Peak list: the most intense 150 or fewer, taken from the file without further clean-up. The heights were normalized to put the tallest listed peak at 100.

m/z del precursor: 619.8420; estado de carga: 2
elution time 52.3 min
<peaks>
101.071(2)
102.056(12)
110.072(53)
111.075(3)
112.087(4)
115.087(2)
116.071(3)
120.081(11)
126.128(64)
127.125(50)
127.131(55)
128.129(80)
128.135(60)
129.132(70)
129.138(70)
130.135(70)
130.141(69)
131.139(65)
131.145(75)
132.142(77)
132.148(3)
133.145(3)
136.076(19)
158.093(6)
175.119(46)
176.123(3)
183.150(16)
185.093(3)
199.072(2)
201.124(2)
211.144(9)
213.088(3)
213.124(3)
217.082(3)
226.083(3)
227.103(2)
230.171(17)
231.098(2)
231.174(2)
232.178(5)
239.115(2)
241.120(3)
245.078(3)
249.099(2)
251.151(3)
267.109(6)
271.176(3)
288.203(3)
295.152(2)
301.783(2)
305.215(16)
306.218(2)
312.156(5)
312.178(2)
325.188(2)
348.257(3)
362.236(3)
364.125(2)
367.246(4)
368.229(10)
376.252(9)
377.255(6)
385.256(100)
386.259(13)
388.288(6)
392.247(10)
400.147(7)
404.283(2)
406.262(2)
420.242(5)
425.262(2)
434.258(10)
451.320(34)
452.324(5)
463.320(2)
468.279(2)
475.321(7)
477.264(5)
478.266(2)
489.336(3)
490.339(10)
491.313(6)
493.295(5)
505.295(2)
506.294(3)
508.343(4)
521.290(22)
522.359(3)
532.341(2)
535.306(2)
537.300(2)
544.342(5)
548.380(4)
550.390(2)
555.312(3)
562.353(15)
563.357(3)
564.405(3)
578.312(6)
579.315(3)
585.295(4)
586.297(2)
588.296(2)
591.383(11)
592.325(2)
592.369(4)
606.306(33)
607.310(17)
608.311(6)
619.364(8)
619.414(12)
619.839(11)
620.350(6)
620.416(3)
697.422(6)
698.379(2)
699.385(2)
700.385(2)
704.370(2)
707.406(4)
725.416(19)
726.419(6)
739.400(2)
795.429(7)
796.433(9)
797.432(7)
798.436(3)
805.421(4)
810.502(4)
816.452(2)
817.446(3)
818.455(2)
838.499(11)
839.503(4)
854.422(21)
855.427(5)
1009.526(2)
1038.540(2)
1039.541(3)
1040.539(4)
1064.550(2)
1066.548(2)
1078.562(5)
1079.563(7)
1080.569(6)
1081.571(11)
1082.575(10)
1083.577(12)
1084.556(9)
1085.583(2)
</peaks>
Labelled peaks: y(1) +R 175.119 | y(2) +I 288.203 | y(3) +P 385.256 | y(6) +GFD 704.370 | y(7) +T 805.421 | b(1) +[TMTpro]-E 434.258 | b(2) +T 535.306 | b(3) +G 592.325 | b(4) +F 739.400 | b(5) +D 854.422 | b(7) +PI 1064.550 | y(1)-17 158.093 | y(2)-17 271.176 | y(3)-18 367.246 | y(3)-17 368.229 | a(1) 406.262 | prec^2 619.839 | immonium E 102.056 | immonium R-17 112.087 | immonium F 120.081 | cleaved tag 305.215 | reporter 126.128 | reporter 127.125 | reporter 127.131 | reporter 128.129 | reporter 128.135 | reporter 129.132 | reporter 129.138 | reporter 130.135 | reporter 130.141 | reporter 131.139 | reporter 131.145 | reporter 132.142 | reporter 132.148 | reporter 133.145 | y(1) iso1 176.123 | cleaved tag iso1 306.218 | y(3) iso1 386.259 | b(5) iso1 855.427
Peptide: [TMTpro]-ETGFDPIR (almost certain, 99%)
PTMs: a TMTpro tag on the N-terminus; Elemental formula: C49[13C]7H88N12[15N]2O17; Calculated monoisotopic mass: 1237.6627 Da; Precursor mass error: +5.4 ppm; Bonds covered: 7 of 7; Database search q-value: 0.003; Neutral mass: 1237.669 Da

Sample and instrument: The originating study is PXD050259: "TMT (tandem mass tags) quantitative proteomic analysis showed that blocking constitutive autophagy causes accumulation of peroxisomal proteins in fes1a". This one is from Arabidopsis thaliana. Proteins were digested with trypsin. Instrument used: Q Exactive HF. Fragmentation used: HCD.